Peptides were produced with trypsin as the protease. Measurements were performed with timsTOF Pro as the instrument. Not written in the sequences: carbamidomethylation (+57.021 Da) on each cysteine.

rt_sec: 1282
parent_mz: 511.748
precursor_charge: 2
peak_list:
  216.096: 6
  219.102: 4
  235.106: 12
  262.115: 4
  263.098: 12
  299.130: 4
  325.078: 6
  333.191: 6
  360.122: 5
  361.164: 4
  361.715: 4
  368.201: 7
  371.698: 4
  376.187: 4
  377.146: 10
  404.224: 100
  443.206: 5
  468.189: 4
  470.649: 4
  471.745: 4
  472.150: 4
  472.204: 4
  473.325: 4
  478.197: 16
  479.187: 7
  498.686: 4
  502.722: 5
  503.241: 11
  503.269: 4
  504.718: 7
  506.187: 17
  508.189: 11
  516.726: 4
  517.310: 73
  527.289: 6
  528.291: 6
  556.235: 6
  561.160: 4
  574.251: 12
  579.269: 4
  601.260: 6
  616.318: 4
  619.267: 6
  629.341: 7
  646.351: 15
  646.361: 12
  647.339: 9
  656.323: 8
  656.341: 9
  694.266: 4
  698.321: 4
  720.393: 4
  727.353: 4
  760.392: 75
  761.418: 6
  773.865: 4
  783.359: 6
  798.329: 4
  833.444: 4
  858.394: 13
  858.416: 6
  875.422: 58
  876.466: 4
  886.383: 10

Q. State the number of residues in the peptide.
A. A total of 9 residues.

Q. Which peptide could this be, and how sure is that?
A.
* FDNEIAASR, probability 0.99

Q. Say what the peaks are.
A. [(235.106, "a2"), (263.098, "b2"), (333.191, "y3"), (360.122, "b3-NH3"), (371.698, "y7-H2O++"), (377.146, "b3"), (404.224, "y4"), (472.204, "int DNEI"), (503.241, "precursor-NH3++"), (506.187, "b4"), (517.310, "y5"), (601.260, "b5-H2O"), (619.267, "b5"), (646.351, "y6"), (760.392, "y7"), (858.394, "y8-NH3"), (875.422, "y8")]

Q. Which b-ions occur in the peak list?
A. b2, b3, b4 and b5.

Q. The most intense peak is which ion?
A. The identity of the m/z 404.224 peak is y4: the last 4 residues (AASR), charge 1+.